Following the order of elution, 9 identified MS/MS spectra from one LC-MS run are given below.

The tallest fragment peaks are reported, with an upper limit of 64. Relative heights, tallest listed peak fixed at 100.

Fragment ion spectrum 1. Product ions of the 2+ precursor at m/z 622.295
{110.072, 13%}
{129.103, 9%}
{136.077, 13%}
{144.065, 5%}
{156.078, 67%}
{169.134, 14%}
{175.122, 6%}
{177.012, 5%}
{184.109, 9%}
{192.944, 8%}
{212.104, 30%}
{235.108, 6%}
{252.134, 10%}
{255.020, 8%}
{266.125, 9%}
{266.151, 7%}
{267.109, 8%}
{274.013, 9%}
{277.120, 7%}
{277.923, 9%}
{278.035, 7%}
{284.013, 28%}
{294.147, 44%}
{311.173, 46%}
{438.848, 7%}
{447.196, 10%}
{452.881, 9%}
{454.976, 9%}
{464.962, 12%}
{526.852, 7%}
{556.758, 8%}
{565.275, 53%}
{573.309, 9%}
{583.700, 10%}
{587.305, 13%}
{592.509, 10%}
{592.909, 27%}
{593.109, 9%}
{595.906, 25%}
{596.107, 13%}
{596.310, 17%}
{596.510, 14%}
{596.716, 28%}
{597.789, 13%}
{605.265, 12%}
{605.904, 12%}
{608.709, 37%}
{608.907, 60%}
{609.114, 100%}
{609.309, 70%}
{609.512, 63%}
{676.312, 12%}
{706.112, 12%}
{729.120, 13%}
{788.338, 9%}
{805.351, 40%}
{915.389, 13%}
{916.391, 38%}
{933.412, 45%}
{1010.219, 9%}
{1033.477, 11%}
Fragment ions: 156.078 y(1), 447.196 y(3), 676.312 y(5), 805.351 y(6), 933.412 y(7), 565.275 y(9)++, 212.104 b(2), 311.173 b(3), 266.125 y(2)-H2O, 267.109 y(2)-NH3, 915.389 y(7)-H2O, 916.391 y(7)-NH3, 556.758 y(9)-NH3++, 294.147 b(3)-NH3, 184.109 a(2), 110.072 imm(H), 136.077 imm(Y)
Top candidate: NPVQEQTYQH, firm
Calculated mass: 1242.5629 Da
Explained intensity: 37%
Bond coverage: 7 of 9
Species: Homo sapiens

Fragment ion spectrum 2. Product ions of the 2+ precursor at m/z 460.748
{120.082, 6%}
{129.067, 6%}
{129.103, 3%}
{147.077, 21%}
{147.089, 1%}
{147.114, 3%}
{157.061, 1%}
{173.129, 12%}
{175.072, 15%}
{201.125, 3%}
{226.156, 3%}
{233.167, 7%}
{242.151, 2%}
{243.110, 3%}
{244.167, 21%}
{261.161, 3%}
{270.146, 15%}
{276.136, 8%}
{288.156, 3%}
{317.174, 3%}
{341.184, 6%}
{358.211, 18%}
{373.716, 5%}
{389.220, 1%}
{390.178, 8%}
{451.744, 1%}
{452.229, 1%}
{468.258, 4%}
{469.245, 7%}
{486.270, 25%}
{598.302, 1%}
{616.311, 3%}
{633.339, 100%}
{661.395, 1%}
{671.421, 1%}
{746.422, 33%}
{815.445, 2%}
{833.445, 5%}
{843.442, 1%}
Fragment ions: 147.114 y(1), 244.167 y(2), 358.211 y(3), 486.270 y(4), 633.339 y(5), 317.174 y(5)++, 746.422 y(6), 373.716 y(6)++, 175.072 b(2), 288.156 b(3), 129.103 y(1)-H2O, 226.156 y(2)-H2O, 341.184 y(3)-NH3, 468.258 y(4)-H2O, 469.245 y(4)-NH3, 616.311 y(5)-NH3, 815.445 y(7)-H2O, 157.061 b(2)-H2O, 270.146 b(3)-H2O, 147.077 a(2), 451.744 p-H2O++, 173.129 int(SI-CO), 201.125 int(SI), 233.167 int(IF-CO), 243.110 int(QN), 261.161 int(IF), 276.136 int(FQ), 389.220 int(IFQ), 390.178 int(FQN), 120.082 imm(F)
Top candidate: SSIFQNPK, firm
Calculated mass: 919.4763 Da
Explained intensity: 95%
Bond coverage: 6 of 7
Species: Homo sapiens

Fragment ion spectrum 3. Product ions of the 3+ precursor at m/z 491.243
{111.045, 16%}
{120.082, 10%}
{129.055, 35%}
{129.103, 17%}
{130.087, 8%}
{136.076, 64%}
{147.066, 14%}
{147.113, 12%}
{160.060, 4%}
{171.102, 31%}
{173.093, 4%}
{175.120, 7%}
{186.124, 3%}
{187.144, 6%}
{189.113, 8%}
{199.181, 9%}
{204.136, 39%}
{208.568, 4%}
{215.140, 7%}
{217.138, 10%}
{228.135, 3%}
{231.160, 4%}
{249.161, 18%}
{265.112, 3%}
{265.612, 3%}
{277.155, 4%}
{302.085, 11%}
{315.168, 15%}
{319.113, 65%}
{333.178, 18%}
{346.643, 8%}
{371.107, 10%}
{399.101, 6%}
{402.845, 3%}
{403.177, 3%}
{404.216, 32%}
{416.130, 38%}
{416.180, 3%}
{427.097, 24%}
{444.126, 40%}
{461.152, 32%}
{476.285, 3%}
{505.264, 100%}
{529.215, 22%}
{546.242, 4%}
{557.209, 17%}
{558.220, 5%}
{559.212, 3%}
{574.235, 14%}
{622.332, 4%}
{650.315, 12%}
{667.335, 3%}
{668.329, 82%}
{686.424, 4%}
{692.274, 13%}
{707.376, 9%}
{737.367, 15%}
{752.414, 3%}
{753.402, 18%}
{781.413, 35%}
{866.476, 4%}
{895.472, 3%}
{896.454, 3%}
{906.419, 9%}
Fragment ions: 147.113 y(1), 204.136 y(2), 333.178 y(3), 404.216 y(4), 505.264 y(5), 668.329 y(6), 781.413 y(7), 129.103 y(1)-H2O, 130.087 y(1)-NH3, 186.124 y(2)-H2O, 315.168 y(3)-H2O, 650.315 y(6)-H2O, 173.093 a(2), 228.135 int(NL), 249.161 int(LY-CO), 277.155 int(LY), 136.076 imm(Y)
Top candidate: AEGRYNLYTAEGK, good
Calculated mass: 1470.7103 Da
Explained intensity: 45%
Bond coverage: 7 of 12
Species: Homo sapiens

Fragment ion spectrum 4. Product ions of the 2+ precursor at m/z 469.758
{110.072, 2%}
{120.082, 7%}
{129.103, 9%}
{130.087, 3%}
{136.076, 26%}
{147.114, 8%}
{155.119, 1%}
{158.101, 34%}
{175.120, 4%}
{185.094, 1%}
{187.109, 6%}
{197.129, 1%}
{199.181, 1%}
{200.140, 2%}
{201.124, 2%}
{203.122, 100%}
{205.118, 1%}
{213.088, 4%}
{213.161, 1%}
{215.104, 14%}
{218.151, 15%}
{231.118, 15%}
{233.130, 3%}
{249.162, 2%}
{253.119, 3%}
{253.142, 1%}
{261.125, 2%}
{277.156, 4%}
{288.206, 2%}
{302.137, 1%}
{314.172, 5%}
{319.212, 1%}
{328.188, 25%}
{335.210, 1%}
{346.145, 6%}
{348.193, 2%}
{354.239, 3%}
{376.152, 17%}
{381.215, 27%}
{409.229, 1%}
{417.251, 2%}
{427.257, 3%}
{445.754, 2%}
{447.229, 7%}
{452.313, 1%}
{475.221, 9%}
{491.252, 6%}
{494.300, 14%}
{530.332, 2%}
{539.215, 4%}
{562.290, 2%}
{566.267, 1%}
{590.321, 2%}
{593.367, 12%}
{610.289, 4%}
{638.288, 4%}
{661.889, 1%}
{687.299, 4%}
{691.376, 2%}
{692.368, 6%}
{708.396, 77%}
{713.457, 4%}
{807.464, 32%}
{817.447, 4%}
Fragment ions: 147.114 y(1), 218.151 y(2), 381.215 y(3), 494.300 y(4), 593.367 y(5), 708.396 y(6), 807.464 y(7), 231.118 b(2), 346.145 b(3), 129.103 y(1)-H2O, 130.087 y(1)-NH3, 200.140 y(2)-H2O, 201.124 y(2)-NH3, 691.376 y(6)-NH3, 203.122 a(2), 187.109 int(VD-CO), 213.161 int(VL), 215.104 int(VD), 249.162 int(LY-CO), 277.156 int(LY), 314.172 int(VDV), 328.188 int(DVL), 348.193 int(LYA), 427.257 int(VDVL), 491.252 int(DVLY), 136.076 imm(Y)
Top candidate: MVDVLYAK, firm
Calculated mass: 937.4943 Da
Explained intensity: 74%
Bond coverage: 7 of 7
Species: Homo sapiens

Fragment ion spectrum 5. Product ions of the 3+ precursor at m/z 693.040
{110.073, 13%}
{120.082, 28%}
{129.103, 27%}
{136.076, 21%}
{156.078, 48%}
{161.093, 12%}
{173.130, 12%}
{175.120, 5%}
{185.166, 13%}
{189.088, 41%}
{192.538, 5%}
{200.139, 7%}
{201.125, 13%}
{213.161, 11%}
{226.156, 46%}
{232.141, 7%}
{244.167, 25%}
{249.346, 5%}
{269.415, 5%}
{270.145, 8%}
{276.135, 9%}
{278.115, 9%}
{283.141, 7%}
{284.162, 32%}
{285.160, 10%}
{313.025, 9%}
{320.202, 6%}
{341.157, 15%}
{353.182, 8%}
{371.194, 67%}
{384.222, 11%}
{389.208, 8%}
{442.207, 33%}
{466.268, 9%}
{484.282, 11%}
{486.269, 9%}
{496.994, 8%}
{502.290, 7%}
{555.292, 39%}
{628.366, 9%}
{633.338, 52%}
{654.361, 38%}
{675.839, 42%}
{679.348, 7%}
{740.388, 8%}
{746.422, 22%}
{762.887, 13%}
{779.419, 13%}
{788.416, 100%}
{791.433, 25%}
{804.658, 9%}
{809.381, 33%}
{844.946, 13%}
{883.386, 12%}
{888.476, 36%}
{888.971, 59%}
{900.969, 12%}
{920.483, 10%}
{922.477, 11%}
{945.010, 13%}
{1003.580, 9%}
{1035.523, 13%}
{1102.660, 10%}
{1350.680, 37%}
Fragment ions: 156.078 y(1), 341.157 y(3), 442.207 y(4), 555.292 y(5), 654.361 y(6), 384.222 y(7)++, 1350.680 y(13), 675.839 y(13)++, 788.416 y(15)++, 844.946 y(16)++, 888.476 y(17)++, 945.010 y(18)++, 189.088 b(2), 389.208 b(4), 502.290 b(5), 779.419 y(15)-H2O++, 284.162 b(3)-H2O, 371.194 b(4)-H2O, 484.282 b(5)-H2O, 888.971 b(18)-NH3++, 161.093 a(2), 173.130 int(SI-CO), 185.166 int(IV-CO), 201.125 int(SI), 213.161 int(IV), 226.156 int(PK), 283.141 int(PGQ), 110.073 imm(H)
Top candidate: TSISIPKPGQDGEIVITGQH, firm
Calculated mass: 2076.0851 Da
Explained intensity: 62%
Bond coverage: 11 of 19
Species: Homo sapiens

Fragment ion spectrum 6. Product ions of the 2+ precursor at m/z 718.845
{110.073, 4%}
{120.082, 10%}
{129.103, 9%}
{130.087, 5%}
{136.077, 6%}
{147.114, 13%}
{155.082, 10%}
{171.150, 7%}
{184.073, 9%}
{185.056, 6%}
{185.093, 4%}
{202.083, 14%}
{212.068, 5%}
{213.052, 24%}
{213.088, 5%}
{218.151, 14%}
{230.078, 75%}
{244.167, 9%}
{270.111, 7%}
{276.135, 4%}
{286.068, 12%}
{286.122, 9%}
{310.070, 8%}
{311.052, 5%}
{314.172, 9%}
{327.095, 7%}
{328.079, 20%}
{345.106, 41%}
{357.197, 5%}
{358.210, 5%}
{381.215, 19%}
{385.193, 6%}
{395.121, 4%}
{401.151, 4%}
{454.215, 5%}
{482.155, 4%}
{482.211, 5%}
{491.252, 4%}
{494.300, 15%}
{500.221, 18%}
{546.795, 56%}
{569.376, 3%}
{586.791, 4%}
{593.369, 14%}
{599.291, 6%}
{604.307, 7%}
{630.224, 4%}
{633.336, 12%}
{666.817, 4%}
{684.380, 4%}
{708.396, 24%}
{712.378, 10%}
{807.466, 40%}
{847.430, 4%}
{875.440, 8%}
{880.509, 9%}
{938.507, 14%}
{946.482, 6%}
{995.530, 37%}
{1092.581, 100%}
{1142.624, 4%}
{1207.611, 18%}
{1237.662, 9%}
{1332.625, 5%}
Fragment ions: 147.114 y(1), 218.151 y(2), 381.215 y(3), 494.300 y(4), 593.369 y(5), 708.396 y(6), 807.466 y(7), 938.507 y(8), 995.530 y(9), 1092.581 y(10), 546.795 y(10)++, 1207.611 y(11), 604.307 y(11)++, 230.078 b(2), 345.106 b(3), 630.224 b(6), 129.103 y(1)-H2O, 130.087 y(1)-NH3, 212.068 b(2)-H2O, 213.052 b(2)-NH3, 327.095 b(3)-H2O, 328.079 b(3)-NH3, 482.155 b(5)-NH3, 202.083 a(2), 155.082 int(PG), 185.093 int(DP-CO), 213.088 int(DP), 270.111 int(DPG), 286.122 int(PGM), 314.172 int(VDV), 385.193 int(PGMV), 401.151 int(DPGM), 491.252 int(DVLY), 500.221 int(PGMVD), 599.291 int(PGMVDV), 136.077 imm(Y)
Top candidate: NDDPGMVDVLYAK, firm
Calculated mass: 1435.6653 Da
Explained intensity: 79%
Bond coverage: 11 of 12
Species: Homo sapiens

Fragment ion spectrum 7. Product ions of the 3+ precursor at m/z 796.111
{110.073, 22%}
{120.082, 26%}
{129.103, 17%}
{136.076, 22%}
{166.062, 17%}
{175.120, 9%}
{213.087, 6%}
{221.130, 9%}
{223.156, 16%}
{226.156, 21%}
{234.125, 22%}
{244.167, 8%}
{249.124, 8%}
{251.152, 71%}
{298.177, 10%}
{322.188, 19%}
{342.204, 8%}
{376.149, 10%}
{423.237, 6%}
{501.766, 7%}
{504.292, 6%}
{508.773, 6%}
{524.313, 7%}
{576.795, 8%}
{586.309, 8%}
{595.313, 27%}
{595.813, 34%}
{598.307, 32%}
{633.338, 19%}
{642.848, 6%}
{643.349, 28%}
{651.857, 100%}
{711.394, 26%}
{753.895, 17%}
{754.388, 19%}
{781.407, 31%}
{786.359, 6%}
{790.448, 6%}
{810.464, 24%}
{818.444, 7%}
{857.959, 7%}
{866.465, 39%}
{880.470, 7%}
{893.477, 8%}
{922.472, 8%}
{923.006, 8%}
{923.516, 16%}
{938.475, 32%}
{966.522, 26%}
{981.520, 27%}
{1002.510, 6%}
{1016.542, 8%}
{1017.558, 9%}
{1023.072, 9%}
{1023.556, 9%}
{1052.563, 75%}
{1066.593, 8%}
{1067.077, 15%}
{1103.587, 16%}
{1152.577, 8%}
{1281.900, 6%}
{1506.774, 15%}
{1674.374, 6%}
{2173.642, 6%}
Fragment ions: 175.120 y(1), 322.188 y(2), 781.407 y(6), 880.470 y(7), 981.520 y(8), 1052.563 y(9), 595.313 y(10)++, 651.857 y(11)++, 633.338 y(5)-NH3, 586.309 y(10)-H2O++, 642.848 y(11)-H2O++, 643.349 y(11)-NH3++, 423.237 int(LHAT), 110.073 imm(H), 120.082 imm(F), 595.813 y(10)++ isotope
Top candidate: IVKEWNSVKLHATVMNTLFR, good
Calculated mass: 2385.2991 Da
Explained intensity: 39%
Bond coverage: 8 of 19
Species: Homo sapiens

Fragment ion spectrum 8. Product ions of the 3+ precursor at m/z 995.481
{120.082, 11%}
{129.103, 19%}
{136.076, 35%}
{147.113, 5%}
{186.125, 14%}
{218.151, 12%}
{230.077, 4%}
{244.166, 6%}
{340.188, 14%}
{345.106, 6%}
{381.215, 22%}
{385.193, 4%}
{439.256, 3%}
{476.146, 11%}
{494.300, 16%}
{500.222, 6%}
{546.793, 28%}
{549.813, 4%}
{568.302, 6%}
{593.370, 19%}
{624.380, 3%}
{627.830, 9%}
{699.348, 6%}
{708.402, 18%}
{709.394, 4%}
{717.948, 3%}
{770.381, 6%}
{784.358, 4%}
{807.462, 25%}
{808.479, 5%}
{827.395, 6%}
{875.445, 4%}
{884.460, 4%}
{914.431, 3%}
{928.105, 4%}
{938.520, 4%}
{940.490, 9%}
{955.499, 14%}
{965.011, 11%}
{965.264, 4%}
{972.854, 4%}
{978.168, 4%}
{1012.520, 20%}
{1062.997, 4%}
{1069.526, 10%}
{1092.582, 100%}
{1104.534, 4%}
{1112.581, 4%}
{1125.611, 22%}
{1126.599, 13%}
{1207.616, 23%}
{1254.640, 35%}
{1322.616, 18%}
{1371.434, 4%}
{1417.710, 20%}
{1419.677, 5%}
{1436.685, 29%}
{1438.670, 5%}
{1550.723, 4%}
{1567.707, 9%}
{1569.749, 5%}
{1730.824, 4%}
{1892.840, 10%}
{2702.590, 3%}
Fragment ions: 147.113 y(1), 218.151 y(2), 381.215 y(3), 494.300 y(4), 593.370 y(5), 708.402 y(6), 807.462 y(7), 938.520 y(8), 1092.582 y(10), 546.793 y(10)++, 1207.616 y(11), 1322.616 y(12), 1436.685 y(13), 1567.707 y(14), 784.358 y(14)++, 186.125 b(2), 624.380 b(6), 884.460 b(8), 955.499 b(9), 1012.520 b(10), 1125.611 b(11), 1254.640 b(12), 627.830 b(12)++, 1417.710 b(13), 1892.840 b(17), 1419.677 b(26)++, 129.103 y(1)-H2O, 1550.723 y(14)-NH3, 230.077 int(ND), 340.188 int(PLE), 345.106 int(NDD), 385.193 int(PGMV), 439.256 int(PLEV), 476.146 int(MNDD), 500.222 int(PGMVD), 568.302 int(PLEVE), 136.076 imm(Y)
Top candidate: GKPLEVEMAGIEYMNDDPGMVDVLYAK, firm
Calculated mass: 2983.4017 Da
Explained intensity: 80%
Bond coverage: 20 of 26
Species: Homo sapiens

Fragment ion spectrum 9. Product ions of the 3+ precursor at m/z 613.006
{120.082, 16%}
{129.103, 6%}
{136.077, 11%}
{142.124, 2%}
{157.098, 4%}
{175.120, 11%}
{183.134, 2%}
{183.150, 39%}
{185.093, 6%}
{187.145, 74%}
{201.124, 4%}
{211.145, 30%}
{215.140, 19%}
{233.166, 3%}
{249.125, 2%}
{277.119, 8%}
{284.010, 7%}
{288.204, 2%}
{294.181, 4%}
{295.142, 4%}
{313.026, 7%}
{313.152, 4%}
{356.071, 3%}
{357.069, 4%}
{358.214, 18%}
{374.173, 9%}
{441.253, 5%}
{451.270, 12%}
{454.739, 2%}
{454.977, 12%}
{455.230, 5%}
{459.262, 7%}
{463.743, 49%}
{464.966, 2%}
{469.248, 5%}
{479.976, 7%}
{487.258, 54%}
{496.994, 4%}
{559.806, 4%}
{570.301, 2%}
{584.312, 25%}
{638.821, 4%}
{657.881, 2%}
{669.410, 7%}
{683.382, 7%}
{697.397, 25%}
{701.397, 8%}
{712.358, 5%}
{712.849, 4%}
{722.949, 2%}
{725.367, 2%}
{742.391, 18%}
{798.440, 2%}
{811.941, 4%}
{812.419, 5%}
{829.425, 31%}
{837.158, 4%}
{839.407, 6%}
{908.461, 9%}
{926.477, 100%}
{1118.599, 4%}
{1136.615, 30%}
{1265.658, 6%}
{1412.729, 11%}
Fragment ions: 175.120 y(1), 288.204 y(2), 451.270 y(3), 742.391 y(5), 829.425 y(6), 926.477 y(7), 463.743 y(7)++, 1136.615 y(9), 1265.658 y(10), 1412.729 y(11), 811.941 y(13)++, 215.140 b(2), 701.397 b(6), 798.440 b(7), 725.367 y(5)-NH3, 908.461 y(7)-H2O, 454.739 y(7)-H2O++, 455.230 y(7)-NH3++, 1118.599 y(9)-H2O, 559.806 y(9)-H2O++, 294.181 b(3)-H2O, 683.382 b(6)-H2O, 187.145 a(2), 157.098 int(PS-CO), 183.150 int(IP-CO), 185.093 int(PS), 211.145 int(IP), 249.125 int(FE-CO), 277.119 int(FE), 295.142 int(PSQ-H2O), 313.152 int(PSQ), 358.214 int(PIF), 374.173 int(FEP), 487.258 int(PIFE), 584.312 int(PIFEP), 697.397 int(PIFEPL), 120.082 imm(F), 136.077 imm(Y)
Top candidate: TIPIFEPLPSQYYIR, firm
Calculated mass: 1835.9822 Da
Explained intensity: 85%
Bond coverage: 11 of 14
Species: Homo sapiens

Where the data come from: Species: Homo sapiens. Precursor fragmentation: HCD.